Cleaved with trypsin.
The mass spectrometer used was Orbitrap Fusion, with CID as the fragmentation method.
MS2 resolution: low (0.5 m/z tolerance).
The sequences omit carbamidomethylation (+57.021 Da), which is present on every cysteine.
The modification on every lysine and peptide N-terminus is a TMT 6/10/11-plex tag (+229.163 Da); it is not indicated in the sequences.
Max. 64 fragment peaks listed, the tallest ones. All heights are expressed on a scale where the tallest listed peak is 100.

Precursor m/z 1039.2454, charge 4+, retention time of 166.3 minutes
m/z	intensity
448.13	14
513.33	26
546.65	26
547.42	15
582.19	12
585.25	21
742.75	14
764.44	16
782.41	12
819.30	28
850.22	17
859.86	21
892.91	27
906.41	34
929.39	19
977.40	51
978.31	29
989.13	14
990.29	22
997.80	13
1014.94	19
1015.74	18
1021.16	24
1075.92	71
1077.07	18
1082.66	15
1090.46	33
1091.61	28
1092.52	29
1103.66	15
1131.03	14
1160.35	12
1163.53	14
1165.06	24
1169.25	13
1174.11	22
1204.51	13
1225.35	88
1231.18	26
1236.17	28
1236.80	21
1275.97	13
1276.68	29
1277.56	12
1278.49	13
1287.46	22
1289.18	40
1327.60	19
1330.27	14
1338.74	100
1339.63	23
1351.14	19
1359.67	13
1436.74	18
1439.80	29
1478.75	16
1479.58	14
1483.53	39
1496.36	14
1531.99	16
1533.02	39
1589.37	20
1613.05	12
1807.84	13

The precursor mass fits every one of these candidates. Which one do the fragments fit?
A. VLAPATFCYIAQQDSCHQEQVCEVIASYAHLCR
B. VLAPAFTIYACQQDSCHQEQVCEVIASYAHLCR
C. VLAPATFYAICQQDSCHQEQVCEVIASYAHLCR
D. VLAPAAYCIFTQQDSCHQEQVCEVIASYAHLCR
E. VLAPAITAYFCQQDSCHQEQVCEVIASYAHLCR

Answer: C (VLAPATFYAICQQDSCHQEQVCEVIASYAHLCR). Series b and y, matched ions: 27 for A, 28 for B, 35 for C, 25 for D and 25 for E.

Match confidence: secure, 99%
Fragment ions: 448.13 (y3); 585.25 (y4); 819.30 (y6); 906.41 (y7); 977.40 (y8); 1090.46 (y9); 1478.75 (y12); 1174.11 (y19²⁺); 1359.67 (y22²⁺); 1439.80 (y23²⁺); 1496.36 (y24²⁺); 997.80 (y24³⁺); 1613.05 (y26²⁺); 1075.92 (y26³⁺); 1275.97 (y32³⁺); 513.33 (b3); 782.41 (b6); 929.39 (b7); 1092.52 (b8); 1163.53 (b9); 1276.68 (b10); 1436.74 (b11); 1807.84 (b14); 1160.35 (b18²⁺); 1225.35 (b19²⁺); 1289.18 (b20²⁺); 1338.74 (b21²⁺); 1483.53 (b23²⁺); 1533.02 (b24²⁺); 1589.37 (b25²⁺); 1165.06 (y19-H2O²⁺); 764.44 (b6-H2O); 978.31 (y8 13C); 1091.61 (y9 13C); 1277.56 (b10 13C); 1479.58 (y12 13C)